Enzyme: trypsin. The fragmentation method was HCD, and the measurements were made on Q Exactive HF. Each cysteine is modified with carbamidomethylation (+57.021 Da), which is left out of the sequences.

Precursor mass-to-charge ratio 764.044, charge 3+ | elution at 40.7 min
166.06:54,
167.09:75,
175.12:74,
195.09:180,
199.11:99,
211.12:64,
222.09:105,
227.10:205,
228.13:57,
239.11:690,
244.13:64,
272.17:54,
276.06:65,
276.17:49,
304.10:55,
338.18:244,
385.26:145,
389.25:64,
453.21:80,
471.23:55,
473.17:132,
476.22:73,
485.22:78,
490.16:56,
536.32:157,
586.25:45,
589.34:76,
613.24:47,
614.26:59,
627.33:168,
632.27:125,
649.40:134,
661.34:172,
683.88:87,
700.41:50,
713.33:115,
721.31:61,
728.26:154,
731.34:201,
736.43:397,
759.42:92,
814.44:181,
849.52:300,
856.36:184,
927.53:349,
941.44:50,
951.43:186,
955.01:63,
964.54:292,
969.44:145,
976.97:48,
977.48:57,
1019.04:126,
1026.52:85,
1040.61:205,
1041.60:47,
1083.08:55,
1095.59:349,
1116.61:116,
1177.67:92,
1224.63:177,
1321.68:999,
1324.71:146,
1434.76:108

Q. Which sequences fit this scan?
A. THVDCDKLPEMDLSLFITR - 99%

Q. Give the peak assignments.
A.
175.12  y1
199.11  int PE-CO
211.12  a2
227.10  int PE
239.11  b2
244.13  int DK
276.06  int DC
276.17  y2
338.18  b3
389.25  y3
453.21  b4
471.23  int LPEM
473.17  int PEMD
476.22  b8-H2O²⁺
485.22  b8²⁺
490.16  int VDCD
536.32  y4
586.25  int PEMDL
613.24  b5
649.40  y5
661.34  y11²⁺
721.31  b12²⁺
728.26  b6
736.43  y6
849.52  y7
856.36  b7
964.54  y8
969.44  b8
976.97  y16²⁺
1026.52  y17²⁺
1095.59  y9
1224.63  y10
1321.68  y11
1434.76  y12